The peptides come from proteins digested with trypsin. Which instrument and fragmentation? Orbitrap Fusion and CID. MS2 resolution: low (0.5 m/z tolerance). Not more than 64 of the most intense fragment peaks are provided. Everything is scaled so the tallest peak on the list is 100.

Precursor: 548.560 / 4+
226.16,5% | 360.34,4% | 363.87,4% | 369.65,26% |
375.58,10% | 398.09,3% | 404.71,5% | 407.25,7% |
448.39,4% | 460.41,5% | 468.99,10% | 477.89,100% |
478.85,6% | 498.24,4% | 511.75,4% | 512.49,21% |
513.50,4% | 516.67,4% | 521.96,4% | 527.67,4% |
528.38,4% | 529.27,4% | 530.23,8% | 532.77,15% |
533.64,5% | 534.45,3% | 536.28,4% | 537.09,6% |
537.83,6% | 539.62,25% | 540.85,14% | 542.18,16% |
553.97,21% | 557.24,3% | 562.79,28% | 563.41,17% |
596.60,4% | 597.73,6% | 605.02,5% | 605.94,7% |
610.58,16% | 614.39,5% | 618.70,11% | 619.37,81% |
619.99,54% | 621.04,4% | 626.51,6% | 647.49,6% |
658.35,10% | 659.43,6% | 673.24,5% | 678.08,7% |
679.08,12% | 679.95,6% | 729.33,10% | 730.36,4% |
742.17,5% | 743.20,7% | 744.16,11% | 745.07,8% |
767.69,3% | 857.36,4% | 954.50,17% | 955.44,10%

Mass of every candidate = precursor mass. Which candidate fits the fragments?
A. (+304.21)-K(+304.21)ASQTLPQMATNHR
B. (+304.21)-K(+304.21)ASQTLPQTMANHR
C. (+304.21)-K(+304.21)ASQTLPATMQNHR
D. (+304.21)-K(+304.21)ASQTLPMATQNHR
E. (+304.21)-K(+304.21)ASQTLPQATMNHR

The answer is E, (+304.21)-K(+304.21)ASQTLPQATMNHR. A count of matched b and y ions gives 13 for A, 12 for B, 12 for C, 13 for D and 15 for E.

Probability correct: 99%
Fragment assignments: 369.65: b1++; 468.99: y8-H2O++; 477.89: y8++; 512.49: b4++; 557.24: y4+; 562.79: b5++; 619.37: b6++; 658.35: y5+; 659.43: y5+ isotope; 729.33: y6+; 730.36: y6+ isotope; 767.69: b9++; 857.36: y7+; 954.50: y8+; 955.44: y8+ isotope